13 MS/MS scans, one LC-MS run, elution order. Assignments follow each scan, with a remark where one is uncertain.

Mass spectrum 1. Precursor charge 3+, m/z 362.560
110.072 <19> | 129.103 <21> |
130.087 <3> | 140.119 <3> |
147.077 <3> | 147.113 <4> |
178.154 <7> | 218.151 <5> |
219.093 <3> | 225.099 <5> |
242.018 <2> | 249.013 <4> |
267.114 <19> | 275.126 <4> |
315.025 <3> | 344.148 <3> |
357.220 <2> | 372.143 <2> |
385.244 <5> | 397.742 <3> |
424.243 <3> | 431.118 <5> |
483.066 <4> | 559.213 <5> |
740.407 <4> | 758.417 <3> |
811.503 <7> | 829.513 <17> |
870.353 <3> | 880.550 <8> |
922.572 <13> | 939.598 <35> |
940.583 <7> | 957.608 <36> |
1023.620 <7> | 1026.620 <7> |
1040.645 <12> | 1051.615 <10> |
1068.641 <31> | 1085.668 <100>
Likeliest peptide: RRQITQRK, 0.55
Marked peaks: 147.113 y1 | 129.103 y1-H2O | 130.087 y1-NH3 | 424.243 b3-NH3 | 1085.668 precursor

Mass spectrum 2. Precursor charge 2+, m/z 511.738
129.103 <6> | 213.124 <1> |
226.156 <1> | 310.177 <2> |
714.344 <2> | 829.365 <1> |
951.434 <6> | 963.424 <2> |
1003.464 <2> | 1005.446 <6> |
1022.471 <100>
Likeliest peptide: RETDRGMSA, 0.60
Marked peaks: 829.365 b7-NH3 | 1022.471 precursor

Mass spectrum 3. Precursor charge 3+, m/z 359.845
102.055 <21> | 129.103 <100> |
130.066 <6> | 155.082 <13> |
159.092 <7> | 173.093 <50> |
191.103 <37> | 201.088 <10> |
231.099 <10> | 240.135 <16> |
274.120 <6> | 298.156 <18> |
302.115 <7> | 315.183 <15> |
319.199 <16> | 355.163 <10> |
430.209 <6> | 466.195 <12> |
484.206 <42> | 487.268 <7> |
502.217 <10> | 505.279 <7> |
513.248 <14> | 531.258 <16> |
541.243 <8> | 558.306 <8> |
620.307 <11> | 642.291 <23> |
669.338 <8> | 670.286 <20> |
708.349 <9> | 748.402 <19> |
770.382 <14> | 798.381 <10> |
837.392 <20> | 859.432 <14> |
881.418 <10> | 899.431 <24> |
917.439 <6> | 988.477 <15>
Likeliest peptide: AEEKDWKTA, 0.99
Mods: none
Share of listed intensity explained: 38%
Bond coverage: 7 of 8
From protein: 26S proteasome non-ATPase regulatory subunit 11 (PSMD11, O00231)
Species: Homo sapiens
Marked peaks: 191.103 y2 | 319.199 y3 | 505.279 y4 | 620.307 y5 | 748.402 y6 | 201.088 b2 | 988.477 b8 | 487.268 y4-H2O | 859.432 y7-H2O | 173.093 a2 | 430.209 int. KDW | 502.217 int. EEKD | 531.258 int. DWKT | 558.306 int. KDWK | 102.055 imm E | 159.092 imm W

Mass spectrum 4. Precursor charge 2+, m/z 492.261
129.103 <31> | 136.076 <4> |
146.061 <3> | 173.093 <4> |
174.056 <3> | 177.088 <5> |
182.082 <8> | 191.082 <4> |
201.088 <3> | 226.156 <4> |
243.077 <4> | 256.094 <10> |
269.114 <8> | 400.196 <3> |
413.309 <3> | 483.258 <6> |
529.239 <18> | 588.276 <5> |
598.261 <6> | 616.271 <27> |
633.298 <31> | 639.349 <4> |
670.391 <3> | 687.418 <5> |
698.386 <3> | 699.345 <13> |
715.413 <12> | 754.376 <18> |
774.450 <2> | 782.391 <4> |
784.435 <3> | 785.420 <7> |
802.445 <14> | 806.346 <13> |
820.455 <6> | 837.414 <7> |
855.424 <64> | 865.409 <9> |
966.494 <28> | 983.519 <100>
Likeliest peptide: KTRLESSY, 0.70 or KLRMWSY, 0.25
The fragments do not clearly separate these candidates.
Marked peaks (first sequence): 182.082 y1 | 269.114 y2 | 754.376 y6 | 855.424 y7 | 715.413 b6 | 802.445 b7 | 837.414 y7-H2O | 698.386 b6-NH3 | 784.435 b7-H2O | 785.420 b7-NH3 | 687.418 a6 | 774.450 a7 | 483.258 precursor-H2O²⁺ | 983.519 precursor | 136.076 imm Y

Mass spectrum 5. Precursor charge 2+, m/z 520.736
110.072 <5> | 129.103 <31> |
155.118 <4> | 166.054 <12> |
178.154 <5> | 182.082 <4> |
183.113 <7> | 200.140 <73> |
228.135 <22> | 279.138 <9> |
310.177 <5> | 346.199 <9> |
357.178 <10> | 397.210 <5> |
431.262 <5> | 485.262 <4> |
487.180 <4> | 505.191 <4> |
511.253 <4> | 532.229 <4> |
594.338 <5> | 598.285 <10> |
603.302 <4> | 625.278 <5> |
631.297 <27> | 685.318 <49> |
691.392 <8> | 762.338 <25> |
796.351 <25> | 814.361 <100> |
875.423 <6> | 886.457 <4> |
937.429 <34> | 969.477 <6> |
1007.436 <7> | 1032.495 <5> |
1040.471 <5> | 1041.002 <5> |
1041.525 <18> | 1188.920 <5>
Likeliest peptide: HEHQVMLM[Oxidation], 0.98
Mods: oxidation on M8
Share of listed intensity explained: 17%
Bond coverage: 4 of 7
From protein: Non-POU domain-containing octamer-binding protein (NONO, Q15233)
Species: Homo sapiens
Marked peaks: 166.054 y1 | 279.138 y2 | 532.229 b4 | 631.297 b5 | 762.338 b6 | 875.423 b7 | 603.302 a5 | 1040.471 precursor | 110.072 imm H

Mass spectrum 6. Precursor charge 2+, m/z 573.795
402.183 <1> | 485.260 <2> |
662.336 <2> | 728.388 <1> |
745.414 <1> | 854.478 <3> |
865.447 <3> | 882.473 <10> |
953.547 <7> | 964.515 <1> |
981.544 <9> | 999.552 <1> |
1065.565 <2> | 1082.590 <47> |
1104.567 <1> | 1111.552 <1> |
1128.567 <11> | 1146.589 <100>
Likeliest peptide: RRGDFIHVM[Oxidation], 0.90
Mods: oxidation on M9
Share of listed intensity explained: 68%
Bond coverage: 4 of 8
From protein: Growth factor receptor-bound protein 2 (GRB2, P62993)
Species: Homo sapiens
Marked peaks: 402.183 y3 | 662.336 y5 | 485.260 b4 | 745.414 b6 | 882.473 b7 | 981.544 b8 | 728.388 b6-NH3 | 865.447 b7-NH3 | 964.515 b8-NH3 | 854.478 a7 | 953.547 a8 | 1146.589 precursor

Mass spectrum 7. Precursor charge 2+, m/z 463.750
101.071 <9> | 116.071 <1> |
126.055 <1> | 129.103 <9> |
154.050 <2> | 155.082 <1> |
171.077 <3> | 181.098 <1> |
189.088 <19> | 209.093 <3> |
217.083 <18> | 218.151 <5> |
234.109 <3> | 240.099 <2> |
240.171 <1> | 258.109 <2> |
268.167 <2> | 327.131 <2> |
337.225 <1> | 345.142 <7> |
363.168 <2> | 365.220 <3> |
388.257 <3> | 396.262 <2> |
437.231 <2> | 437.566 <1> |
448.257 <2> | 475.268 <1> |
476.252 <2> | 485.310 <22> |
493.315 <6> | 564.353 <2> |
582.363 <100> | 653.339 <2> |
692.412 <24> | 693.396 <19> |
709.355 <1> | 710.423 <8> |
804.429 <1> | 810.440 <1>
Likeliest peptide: SEQPGPKAL, 0.70 or DTQPKAPGI, 0.15
The fragments do not clearly separate these candidates.
Marked peaks (first sequence): 485.310 y5 | 582.363 y6 | 710.423 y7 | 217.083 b2 | 345.142 b3 | 693.396 y7-NH3 | 327.131 b3-H2O | 189.088 a2 | 155.082 int. PG | 240.099 int. EQ-H2O | 258.109 int. EQ | 101.071 imm Q

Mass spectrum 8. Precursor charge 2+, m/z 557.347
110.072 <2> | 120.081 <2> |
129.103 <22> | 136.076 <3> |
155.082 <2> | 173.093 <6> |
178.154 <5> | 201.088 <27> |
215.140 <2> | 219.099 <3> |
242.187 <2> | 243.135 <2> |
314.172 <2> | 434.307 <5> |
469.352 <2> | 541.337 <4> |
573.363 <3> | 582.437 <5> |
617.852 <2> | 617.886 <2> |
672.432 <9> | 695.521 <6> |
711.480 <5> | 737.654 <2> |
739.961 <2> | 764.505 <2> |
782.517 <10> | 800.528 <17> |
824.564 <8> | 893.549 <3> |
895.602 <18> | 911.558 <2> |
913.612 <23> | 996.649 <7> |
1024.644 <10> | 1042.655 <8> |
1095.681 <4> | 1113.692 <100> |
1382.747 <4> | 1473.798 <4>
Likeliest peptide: AEIKVKLIEA, 0.99
Mods: none
Share of listed intensity explained: 74%
Bond coverage: 8 of 9
From protein: Condensin complex subunit 3 (NCAPG, Q9BPX3)
Species: Homo sapiens
Marked peaks: 219.099 y2 | 573.363 y5 | 672.432 y6 | 800.528 y7 | 913.612 y8 | 1042.655 y9 | 201.088 b2 | 314.172 b3 | 541.337 b5 | 782.517 b7 | 895.602 b8 | 1024.644 b9 | 764.505 b7-H2O | 173.093 a2 | 996.649 a9 | 1113.692 precursor | 215.140 int. EI-CO | 242.187 int. IK | 243.135 int. EI | 469.352 int. IKVK

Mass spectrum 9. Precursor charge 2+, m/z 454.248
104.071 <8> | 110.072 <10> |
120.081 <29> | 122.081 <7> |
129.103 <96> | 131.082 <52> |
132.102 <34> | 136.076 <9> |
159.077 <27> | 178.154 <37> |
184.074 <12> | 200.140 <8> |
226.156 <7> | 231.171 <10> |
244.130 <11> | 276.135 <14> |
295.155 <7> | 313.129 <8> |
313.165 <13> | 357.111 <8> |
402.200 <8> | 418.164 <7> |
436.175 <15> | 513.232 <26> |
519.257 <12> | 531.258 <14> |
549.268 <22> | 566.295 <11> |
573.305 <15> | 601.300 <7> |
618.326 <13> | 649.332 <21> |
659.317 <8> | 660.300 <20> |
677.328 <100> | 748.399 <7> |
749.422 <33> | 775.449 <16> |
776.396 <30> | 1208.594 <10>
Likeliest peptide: SADKFQVL, 0.99
Mods: none
Share of listed intensity explained: 56%
Bond coverage: 5 of 7
From protein: COMM domain-containing protein 4 (COMMD4, Q9H0A8)
Species: Homo sapiens
Marked peaks: 132.102 y1 | 231.171 y2 | 749.422 y6 | 159.077 b2 | 402.200 b4 | 549.268 b5 | 677.328 b6 | 776.396 b7 | 531.258 b5-H2O | 659.317 b6-H2O | 660.300 b6-NH3 | 131.082 a2 | 649.332 a6 | 748.399 a7 | 244.130 int. DK | 276.135 int. FQ | 519.257 int. DKFQ | 120.081 imm F

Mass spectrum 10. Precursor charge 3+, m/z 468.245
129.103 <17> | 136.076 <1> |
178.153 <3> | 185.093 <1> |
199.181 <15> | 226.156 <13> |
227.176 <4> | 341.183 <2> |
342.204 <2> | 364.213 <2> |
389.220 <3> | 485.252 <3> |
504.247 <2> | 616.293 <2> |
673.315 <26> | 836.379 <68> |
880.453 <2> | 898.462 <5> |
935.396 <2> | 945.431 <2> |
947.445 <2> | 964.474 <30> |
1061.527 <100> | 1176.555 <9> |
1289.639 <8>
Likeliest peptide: LLDPKYGMFRY, 0.99
Mods: none
Share of listed intensity explained: 90%
Bond coverage: 8 of 10
From protein: Probable E3 ubiquitin-protein ligase HERC4 (HERC4, Q5GLZ8)
Species: Homo sapiens
Marked peaks: 485.252 y3 | 616.293 y4 | 673.315 y5 | 836.379 y6 | 964.474 y7 | 1061.527 y8 | 1176.555 y9 | 1289.639 y10 | 227.176 b2 | 342.204 b3 | 947.445 y7-NH3 | 199.181 a2 | 226.156 int. PK | 341.183 int. DPK | 389.220 int. PKY | 504.247 int. DPKY | 136.076 imm Y

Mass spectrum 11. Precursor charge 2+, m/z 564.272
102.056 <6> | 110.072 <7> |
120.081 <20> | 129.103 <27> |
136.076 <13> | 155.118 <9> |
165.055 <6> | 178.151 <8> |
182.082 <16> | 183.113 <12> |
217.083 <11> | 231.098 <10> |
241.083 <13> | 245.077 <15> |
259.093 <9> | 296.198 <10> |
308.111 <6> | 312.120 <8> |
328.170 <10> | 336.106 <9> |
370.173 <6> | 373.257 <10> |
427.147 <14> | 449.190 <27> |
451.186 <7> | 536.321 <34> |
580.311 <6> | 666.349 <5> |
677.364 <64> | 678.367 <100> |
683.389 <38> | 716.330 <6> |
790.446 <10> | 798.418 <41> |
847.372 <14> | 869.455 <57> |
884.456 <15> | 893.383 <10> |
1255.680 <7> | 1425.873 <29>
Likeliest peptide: EEADFYRVV, 0.99
Mods: none
Share of listed intensity explained: 39%
Bond coverage: 5 of 8
Marked peaks: 373.257 y3 | 536.321 y4 | 683.389 y5 | 798.418 y6 | 869.455 y7 | 259.093 b2 | 241.083 b2-H2O | 312.120 b3-H2O | 427.147 b4-H2O | 893.383 b7-H2O | 102.056 a1 | 231.098 a2 | 120.081 imm F | 136.076 imm Y

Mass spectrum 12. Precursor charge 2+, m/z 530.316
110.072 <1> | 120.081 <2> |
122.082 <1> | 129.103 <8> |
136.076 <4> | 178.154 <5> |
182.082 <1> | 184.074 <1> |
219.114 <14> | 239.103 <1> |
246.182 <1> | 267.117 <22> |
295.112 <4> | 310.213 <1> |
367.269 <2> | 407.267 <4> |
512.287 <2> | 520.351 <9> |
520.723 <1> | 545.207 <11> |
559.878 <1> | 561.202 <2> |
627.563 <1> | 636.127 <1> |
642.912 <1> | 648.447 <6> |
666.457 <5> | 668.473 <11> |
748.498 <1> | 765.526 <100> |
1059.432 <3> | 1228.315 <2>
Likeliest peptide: YMPPLVIKV, 0.90
Mods: none
Share of listed intensity explained: 71%
Bond coverage: 3 of 8
From protein: Myoferlin (MYOF, Q9NZM1)
Species: Homo sapiens
Marked peaks: 246.182 y2 | 668.473 y6 | 765.526 y7 | 295.112 b2 | 748.498 y7-NH3 | 267.117 a2 | 310.213 int. PLV | 407.267 int. PPLV | 520.351 int. PPLVI | 648.447 int. PPLVIK | 136.076 imm Y

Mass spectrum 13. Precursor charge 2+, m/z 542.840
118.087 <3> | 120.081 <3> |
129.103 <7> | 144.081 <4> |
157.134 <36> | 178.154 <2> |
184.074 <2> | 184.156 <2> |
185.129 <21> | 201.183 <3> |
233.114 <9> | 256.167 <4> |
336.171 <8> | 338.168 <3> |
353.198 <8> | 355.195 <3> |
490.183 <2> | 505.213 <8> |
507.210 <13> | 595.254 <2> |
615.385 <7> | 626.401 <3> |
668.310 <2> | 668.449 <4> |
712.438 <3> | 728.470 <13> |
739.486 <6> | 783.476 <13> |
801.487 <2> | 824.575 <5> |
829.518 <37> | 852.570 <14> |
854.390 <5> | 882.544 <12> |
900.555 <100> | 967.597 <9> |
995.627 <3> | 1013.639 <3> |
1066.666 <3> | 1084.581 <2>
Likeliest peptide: ALATIRLLDV, 0.99
Mods: none
Share of listed intensity explained: 73%
Bond coverage: 9 of 9
From protein: Ataxin-10 (ATXN10, Q9UBB4)
Species: Homo sapiens
Marked peaks: 118.087 y1 | 233.114 y2 | 615.385 y5 | 728.470 y6 | 829.518 y7 | 900.555 y8 | 1013.639 y9 | 185.129 b2 | 256.167 b3 | 626.401 b6 | 739.486 b7 | 852.570 b8 | 967.597 b9 | 882.544 y8-H2O | 995.627 y9-H2O | 157.134 a2 | 824.575 a8

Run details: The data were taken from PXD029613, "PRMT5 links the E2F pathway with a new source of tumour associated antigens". The sample originates from Homo sapiens. HLA class I complexes immunoprecipitated with W6/32 antibody, eluted with acetic acid, peptides separated on ProSwift RP-1S into two pooled fractions (even/odd), label-free, Orbitrap Fusion Lumos. Which protease was used? None; the peptides were measured undigested. MS used: Orbitrap Fusion Lumos.